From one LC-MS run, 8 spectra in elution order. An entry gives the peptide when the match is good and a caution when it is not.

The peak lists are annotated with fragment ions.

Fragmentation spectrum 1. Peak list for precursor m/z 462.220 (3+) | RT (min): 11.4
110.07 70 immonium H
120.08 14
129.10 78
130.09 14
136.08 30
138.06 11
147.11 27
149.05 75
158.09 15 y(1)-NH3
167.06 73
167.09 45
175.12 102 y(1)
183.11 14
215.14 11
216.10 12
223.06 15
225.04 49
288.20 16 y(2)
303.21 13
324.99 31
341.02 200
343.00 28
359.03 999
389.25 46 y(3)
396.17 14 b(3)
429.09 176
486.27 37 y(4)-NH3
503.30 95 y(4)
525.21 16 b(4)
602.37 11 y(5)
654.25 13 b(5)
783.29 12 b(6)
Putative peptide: [Carbamidomethyl]-SNHEEEVNTLR
Confidence in the match: low
Competing matches: SNH[Carbamidomethyl]EEEVNTLR (very low)

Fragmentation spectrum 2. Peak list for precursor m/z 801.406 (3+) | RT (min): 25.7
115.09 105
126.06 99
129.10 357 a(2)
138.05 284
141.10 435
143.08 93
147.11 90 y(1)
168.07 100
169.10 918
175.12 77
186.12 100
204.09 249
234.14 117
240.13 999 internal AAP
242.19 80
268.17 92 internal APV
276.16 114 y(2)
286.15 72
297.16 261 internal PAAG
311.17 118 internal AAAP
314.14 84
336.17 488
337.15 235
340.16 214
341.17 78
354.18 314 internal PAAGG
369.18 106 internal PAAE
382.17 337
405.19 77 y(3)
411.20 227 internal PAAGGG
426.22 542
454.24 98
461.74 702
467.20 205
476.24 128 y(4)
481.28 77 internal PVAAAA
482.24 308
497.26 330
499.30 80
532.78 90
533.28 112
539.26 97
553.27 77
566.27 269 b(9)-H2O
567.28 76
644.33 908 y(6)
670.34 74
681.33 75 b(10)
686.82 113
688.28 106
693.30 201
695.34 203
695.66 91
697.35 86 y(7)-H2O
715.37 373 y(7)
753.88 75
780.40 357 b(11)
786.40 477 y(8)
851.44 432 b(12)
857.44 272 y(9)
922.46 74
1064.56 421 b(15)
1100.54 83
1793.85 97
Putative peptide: VGAGGGGGAPVAAAAPAAGGGAAAAPAAEEK
Confidence in the match: fairly high

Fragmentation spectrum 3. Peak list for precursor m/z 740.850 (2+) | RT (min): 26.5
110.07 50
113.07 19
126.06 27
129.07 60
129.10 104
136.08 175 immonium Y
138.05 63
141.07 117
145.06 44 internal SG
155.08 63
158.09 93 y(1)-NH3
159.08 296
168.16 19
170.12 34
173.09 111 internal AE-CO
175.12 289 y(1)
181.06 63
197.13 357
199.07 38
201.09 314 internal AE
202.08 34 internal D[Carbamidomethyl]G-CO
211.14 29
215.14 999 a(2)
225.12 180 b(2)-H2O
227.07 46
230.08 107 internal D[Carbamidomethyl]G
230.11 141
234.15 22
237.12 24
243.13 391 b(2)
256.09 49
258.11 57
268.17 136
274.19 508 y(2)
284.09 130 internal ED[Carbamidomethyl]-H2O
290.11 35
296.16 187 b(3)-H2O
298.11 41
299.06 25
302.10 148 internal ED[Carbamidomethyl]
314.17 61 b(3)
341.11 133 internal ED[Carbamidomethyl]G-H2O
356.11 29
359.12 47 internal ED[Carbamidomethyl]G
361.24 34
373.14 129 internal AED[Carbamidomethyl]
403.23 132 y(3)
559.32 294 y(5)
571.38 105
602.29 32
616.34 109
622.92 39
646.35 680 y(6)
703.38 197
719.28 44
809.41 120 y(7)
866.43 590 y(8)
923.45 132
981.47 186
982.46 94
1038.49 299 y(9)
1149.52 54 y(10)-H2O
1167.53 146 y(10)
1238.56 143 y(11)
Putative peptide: ELAED[Carbamidomethyl]GYSGVEVR
Confidence in the match: low
Competing matches: ELAE[Carbamidomethyl]DGYSGVEVR (very low)

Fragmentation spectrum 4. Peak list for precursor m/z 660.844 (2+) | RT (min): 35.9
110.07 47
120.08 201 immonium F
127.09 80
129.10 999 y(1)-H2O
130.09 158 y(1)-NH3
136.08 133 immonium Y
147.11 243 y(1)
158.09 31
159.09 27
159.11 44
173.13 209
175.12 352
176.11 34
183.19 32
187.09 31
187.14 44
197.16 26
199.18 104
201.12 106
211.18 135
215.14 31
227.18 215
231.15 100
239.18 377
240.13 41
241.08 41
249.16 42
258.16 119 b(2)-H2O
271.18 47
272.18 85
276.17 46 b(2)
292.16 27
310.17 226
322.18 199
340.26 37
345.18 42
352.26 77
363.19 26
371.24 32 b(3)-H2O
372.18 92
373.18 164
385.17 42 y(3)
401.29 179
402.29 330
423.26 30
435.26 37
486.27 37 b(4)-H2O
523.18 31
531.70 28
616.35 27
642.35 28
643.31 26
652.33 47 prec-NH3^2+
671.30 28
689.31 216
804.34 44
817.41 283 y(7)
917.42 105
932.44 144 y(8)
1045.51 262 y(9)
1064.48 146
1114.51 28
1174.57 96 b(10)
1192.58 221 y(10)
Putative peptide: KFLDGIYVSEK + a sodium ion in place of a proton (+21.982 Da) (site open)
Confidence in the match: fairly high

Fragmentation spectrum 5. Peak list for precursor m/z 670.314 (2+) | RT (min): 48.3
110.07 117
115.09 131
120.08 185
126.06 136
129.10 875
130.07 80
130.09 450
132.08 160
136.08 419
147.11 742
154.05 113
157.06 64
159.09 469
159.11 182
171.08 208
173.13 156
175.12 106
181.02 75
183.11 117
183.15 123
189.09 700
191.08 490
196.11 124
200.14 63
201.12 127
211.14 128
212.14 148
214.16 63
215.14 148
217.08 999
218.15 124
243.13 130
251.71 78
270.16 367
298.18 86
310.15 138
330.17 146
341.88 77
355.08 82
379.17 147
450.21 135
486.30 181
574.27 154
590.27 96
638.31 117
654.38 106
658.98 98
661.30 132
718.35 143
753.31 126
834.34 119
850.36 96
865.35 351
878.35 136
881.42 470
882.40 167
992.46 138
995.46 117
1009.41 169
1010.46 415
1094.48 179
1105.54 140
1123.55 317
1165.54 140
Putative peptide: not identified

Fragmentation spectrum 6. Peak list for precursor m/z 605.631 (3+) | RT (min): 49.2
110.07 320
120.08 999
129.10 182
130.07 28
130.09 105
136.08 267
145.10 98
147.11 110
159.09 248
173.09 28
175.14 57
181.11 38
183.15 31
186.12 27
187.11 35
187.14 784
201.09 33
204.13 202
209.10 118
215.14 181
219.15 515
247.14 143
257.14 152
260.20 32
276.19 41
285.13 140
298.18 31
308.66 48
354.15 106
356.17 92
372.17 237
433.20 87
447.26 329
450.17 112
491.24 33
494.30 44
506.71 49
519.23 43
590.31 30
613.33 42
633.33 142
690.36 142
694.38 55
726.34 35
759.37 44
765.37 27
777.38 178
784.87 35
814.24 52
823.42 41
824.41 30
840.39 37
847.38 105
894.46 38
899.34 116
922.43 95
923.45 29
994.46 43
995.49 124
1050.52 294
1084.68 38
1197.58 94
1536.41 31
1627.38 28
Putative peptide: no reliable match

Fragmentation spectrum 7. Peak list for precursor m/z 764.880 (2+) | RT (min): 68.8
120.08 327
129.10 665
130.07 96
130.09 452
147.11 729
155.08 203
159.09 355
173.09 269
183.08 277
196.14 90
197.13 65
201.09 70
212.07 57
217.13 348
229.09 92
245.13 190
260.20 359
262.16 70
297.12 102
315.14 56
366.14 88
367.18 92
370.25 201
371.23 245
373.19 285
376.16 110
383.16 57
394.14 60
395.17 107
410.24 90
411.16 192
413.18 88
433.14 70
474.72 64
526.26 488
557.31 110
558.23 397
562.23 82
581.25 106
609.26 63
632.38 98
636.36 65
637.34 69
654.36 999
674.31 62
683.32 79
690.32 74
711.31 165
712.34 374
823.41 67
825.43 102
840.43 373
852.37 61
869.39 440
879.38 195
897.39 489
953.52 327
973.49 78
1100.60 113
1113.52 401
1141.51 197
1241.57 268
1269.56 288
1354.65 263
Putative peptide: no confident match

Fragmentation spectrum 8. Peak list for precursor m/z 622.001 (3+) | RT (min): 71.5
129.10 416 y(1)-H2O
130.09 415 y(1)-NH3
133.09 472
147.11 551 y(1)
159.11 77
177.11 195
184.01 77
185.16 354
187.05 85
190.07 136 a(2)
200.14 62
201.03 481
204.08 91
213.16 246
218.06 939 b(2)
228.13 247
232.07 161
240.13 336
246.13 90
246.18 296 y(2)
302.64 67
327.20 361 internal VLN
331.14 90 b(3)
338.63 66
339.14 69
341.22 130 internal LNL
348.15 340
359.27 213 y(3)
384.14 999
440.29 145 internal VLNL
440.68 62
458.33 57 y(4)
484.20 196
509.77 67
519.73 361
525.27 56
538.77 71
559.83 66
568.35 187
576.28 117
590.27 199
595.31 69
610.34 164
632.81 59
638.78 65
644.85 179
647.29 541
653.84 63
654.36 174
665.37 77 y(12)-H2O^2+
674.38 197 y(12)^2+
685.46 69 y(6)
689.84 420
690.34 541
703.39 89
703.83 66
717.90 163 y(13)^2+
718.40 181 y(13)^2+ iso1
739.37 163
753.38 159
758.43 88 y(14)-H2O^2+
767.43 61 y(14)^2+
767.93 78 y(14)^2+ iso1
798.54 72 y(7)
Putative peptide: GC[Carbamidomethyl]IVSPDLSVLNLVIVK + a calcium ion in place of two protons (+37.947 Da) (site open)
Confidence in the match: fairly high

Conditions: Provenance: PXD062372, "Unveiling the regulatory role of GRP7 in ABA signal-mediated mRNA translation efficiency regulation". The sample was sourced from Arabidopsis thaliana. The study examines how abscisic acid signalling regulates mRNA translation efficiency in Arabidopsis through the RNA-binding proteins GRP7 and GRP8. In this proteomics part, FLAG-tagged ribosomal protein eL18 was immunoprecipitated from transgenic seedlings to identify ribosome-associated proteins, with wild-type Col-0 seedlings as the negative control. Proteolysis: trypsin. Fragmentation technique: HCD.